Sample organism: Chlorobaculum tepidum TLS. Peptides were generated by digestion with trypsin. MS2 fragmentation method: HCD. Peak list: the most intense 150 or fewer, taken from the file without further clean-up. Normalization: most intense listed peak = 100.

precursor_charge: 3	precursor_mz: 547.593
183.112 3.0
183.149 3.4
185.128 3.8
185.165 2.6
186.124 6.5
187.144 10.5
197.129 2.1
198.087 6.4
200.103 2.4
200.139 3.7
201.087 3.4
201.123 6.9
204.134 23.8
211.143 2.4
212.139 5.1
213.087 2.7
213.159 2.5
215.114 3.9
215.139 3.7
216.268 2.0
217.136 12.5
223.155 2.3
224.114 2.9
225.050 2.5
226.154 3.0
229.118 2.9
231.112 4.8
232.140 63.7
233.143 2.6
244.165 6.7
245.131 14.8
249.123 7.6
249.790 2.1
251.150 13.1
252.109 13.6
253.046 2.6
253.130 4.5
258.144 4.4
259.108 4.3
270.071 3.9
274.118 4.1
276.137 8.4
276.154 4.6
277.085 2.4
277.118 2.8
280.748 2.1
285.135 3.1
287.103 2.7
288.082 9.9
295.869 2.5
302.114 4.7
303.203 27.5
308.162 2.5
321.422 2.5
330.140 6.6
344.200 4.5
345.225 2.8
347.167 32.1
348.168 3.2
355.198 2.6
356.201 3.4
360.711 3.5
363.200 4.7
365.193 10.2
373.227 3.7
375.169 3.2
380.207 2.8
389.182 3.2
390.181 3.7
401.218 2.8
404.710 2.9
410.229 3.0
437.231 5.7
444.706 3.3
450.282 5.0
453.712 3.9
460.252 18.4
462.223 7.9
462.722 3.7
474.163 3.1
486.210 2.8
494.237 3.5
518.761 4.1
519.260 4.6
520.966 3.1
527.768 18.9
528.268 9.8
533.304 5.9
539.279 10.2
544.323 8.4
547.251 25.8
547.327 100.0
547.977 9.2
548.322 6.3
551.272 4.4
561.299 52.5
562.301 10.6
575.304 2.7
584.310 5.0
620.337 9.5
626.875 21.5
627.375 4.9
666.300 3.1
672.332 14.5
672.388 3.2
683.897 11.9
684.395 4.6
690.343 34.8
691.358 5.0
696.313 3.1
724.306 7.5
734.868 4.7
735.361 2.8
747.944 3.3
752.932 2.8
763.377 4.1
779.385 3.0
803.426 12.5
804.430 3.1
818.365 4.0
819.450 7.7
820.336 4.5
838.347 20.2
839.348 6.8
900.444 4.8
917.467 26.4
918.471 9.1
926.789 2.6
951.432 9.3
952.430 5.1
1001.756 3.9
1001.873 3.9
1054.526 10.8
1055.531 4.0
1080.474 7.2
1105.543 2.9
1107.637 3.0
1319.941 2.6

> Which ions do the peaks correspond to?
232.140 -> y2 | 561.299 -> y5 | 690.343 -> y6 | 347.167 -> y3 | 917.467 -> y8 | 838.347 -> b7 | 527.768 -> y9 2+ | 460.252 -> y4 | 672.332 -> y6-H2O | 252.109 -> int(HN) | 251.150 -> int(LH) | 803.426 -> y7 | 1054.526 -> y9 | 562.301 -> y5 13C | 187.144 -> int(TI-CO) | 365.193 -> int(LHN) | 288.082 -> b3 | 528.268 -> y9 2+ 13C | 951.432 -> b8 | 918.471 -> y8 13C | 724.306 -> b6 | 1080.474 -> b9 | 201.123 -> int(ID-CO) | 839.348 -> b7 13C | 330.140 -> y3-NH3 | 437.231 -> int(WLH) | 952.430 -> b8 13C | 584.310 -> y10 2+ | 900.444 -> y8-NH3 | 734.868 -> y12 2+ | 302.114 -> int(DW) | 519.260 -> y9-H2O 2+ 13C | 820.336 -> b7-H2O | 551.272 -> int(WLHN) | 274.118 -> int(DW-CO) | 763.377 -> y13 2+ | 518.761 -> y9-H2O 2+ | 1055.531 -> y9 13C | 215.114 -> y2-NH3 | 270.071 -> b3-H2O | 215.139 -> int(TI) | 494.237 -> int(HNIE) | 348.168 -> y3 13C | 696.313 -> b12-H2O 2+ | 474.163 -> b4 | 804.430 -> y7 13C | 224.114 -> int(HN-CO) | 229.118 -> int(ID) | 575.304 -> y10-H2O 2+ | 233.143 -> y2 13C | 223.155 -> int(LH-CO) | 197.129 -> int(TI-H2O)

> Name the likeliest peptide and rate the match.
DGDWLHNIETIDGR (99%)

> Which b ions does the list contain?
b3, b4, b6, b7, b8 and b9.

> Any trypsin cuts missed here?
No site was missed.

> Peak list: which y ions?
y2, y3, y4, y5, y6, y7, y8, y9, y10, y12 and y13.